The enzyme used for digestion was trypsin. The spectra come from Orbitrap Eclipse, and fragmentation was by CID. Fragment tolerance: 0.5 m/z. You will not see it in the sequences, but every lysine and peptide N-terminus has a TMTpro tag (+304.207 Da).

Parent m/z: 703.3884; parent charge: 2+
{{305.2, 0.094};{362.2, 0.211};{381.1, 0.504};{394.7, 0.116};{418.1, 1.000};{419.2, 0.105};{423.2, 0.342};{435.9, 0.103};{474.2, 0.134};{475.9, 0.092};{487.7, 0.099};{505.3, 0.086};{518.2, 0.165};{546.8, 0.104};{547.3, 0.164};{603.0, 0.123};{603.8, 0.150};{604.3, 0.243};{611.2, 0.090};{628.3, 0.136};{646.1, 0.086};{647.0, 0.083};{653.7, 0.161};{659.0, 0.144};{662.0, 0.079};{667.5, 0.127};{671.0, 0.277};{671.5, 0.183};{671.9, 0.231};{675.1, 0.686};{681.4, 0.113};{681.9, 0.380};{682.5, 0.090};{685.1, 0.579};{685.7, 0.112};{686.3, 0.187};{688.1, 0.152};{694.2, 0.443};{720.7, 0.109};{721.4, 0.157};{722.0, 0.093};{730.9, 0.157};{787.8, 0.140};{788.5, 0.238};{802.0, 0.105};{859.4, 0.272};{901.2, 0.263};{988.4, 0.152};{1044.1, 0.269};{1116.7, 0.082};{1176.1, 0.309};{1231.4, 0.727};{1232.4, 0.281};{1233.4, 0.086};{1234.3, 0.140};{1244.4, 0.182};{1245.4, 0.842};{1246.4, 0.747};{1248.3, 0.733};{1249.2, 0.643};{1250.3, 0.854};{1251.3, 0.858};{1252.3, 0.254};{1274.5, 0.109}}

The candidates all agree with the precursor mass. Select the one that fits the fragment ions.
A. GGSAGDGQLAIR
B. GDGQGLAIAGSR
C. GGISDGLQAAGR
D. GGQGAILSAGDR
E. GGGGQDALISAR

D
Totals of matched b and y ions: 4 for A, 4 for B, 7 for C, 15 for D and 5 for E.

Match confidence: high, 99%
Fragment annotation: 362.2 (b1), 418.1 (y4), 505.3 (y5), 547.3 (b3), 604.3 (b4), 675.1 (b5), 694.2 (precursor-H2O++), 788.5 (b6), 859.4 (y9), 988.4 (b8), 1116.7 (b10), 1231.4 (b11), 1232.4 (b11 iso1)